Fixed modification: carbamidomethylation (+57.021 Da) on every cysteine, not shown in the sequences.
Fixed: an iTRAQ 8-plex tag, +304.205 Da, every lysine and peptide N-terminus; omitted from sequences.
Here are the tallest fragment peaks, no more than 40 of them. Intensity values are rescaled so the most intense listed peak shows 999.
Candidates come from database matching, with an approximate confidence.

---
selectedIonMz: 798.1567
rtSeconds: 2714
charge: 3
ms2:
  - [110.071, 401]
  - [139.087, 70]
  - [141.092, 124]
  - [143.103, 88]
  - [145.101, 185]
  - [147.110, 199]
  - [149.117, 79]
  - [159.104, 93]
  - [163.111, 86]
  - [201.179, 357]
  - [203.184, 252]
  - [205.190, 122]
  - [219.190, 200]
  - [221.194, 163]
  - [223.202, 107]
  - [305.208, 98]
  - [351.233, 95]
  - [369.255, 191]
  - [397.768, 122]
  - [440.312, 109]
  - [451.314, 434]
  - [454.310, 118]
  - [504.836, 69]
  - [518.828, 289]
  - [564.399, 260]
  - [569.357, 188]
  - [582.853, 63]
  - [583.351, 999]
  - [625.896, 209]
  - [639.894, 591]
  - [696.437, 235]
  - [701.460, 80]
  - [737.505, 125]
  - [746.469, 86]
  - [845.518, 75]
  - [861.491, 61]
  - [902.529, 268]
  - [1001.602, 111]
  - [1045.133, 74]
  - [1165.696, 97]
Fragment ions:
ion	m/z
imm. H	110.071
y3^2+	351.233
b1^2+	369.255
b2^2+	397.768
y1	451.314
b3^2+	454.310
b4^2+	518.828
y2	564.399
b5^2+	583.351
b6^2+	639.894
b7^2+	696.437
y3	701.460
b1	737.505
y5	845.518
y6	902.529
y7	1001.602
b5	1165.696
Candidate sequences: {"KGLEELLVGGSHLK": "99%"}
Molecular formula: C87[13C]21H186N27[15N]3O29 | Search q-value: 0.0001

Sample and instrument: Origin (species): Capra hircus. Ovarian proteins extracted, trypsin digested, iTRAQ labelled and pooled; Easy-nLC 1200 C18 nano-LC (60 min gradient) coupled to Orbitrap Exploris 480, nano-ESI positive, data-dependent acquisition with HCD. Sample conditions: strain: Anhui white goat; material: ovary; itraq mix: prepubertal and pubertal ovaries. Proteolysis: trypsin.